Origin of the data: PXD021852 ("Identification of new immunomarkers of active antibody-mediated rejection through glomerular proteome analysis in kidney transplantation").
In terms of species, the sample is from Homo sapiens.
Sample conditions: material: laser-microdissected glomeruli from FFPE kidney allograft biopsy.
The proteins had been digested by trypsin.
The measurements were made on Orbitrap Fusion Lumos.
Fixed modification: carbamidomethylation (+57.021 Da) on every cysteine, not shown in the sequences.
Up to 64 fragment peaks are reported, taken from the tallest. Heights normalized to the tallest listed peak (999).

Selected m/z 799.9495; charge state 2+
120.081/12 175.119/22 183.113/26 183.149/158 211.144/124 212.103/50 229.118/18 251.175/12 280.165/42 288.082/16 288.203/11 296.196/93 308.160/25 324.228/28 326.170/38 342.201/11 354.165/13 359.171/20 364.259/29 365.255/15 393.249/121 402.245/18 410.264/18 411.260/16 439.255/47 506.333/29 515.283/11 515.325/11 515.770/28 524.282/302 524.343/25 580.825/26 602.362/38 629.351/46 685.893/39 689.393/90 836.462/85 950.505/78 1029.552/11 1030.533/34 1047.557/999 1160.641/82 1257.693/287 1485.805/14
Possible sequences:
* IS(fo)LPLPNFSSLNLR, probability 80%
* (fo)-ISLPLPNFSSLNLR, probability 10%
Species: Homo sapiens | Observed mass: 1597.884 Da
Assigned peaks under the best match: 120.081 (imm(F)) | 175.119 (y1+) | 183.149 (internal LP-CO) | 211.144 (internal LP) | 212.103 (internal PN) | 229.118 (b2+) | 288.203 (y2+) | 308.160 (internal S(fo)LP-H2O) | 324.228 (internal LPL) | 326.170 (internal S(fo)LP) | 342.201 (b3+) | 359.171 (internal PNF) | 402.245 (y3+) | 411.260 (a4+) | 439.255 (b4+) | 515.325 (y4+) | 515.770 (y9-NH3++) | 524.282 (y9++) | 580.825 (y10++) | 602.362 (y5+) | 629.351 (y11++) | 685.893 (y12++) | 689.393 (y6+) | 836.462 (y7+) | 950.505 (y8+) | 1029.552 (y9-H2O+) | 1030.533 (y9-NH3+) | 1047.557 (y9+) | 1160.641 (y10+) | 1257.693 (y11+) | 1485.805 (y13+)